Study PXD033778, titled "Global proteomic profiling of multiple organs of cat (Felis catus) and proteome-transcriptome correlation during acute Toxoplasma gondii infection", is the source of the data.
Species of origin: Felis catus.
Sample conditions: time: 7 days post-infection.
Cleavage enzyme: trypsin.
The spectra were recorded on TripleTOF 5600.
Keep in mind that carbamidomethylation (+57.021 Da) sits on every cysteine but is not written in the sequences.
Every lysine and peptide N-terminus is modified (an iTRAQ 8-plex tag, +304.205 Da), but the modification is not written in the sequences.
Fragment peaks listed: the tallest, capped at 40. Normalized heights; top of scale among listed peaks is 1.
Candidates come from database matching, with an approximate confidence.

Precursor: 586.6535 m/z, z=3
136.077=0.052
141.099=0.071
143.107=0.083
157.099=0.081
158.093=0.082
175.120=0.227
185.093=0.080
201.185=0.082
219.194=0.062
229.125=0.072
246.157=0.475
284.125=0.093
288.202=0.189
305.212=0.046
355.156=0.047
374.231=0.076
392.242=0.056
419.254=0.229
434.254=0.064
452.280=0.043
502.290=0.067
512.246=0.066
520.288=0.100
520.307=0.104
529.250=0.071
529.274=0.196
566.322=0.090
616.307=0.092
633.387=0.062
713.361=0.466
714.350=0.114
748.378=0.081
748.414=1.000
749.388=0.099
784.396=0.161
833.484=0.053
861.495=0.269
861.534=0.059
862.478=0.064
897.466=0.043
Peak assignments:
| m/z | ion |
|---|---|
| 157.099 | internal PS-CO |
| 158.093 | y1-NH3 |
| 175.120 | y1 |
| 185.093 | internal PS |
| 229.125 | y2-NH3 |
| 246.157 | y2 |
| 284.125 | internal PAD |
| 305.212 | intact tag |
| 419.254 | b1 |
| 502.290 | b2-H2O |
| 512.246 | y5-NH3 |
| 520.307 | b2 |
| 529.274 | y5 |
| 616.307 | y6 |
| 633.387 | b3 |
| 713.361 | y7 |
| 748.414 | b4 |
| 784.396 | y8 |
| 861.495 | b5 |
| 897.466 | y9 |
Possible identities:
1) NTLDLIAPSPADAR: fairly confident, 90%
Modified residues: only the fixed ones; Calculated mass: 1756.9626 Da; Bond coverage: 11 of 13; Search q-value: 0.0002; From protein: Phosphoinositide phospholipase C (PLCD1, A0ABI7WPV0); Taxon: Felis catus; Order not fixed by the main ion series: P10-D12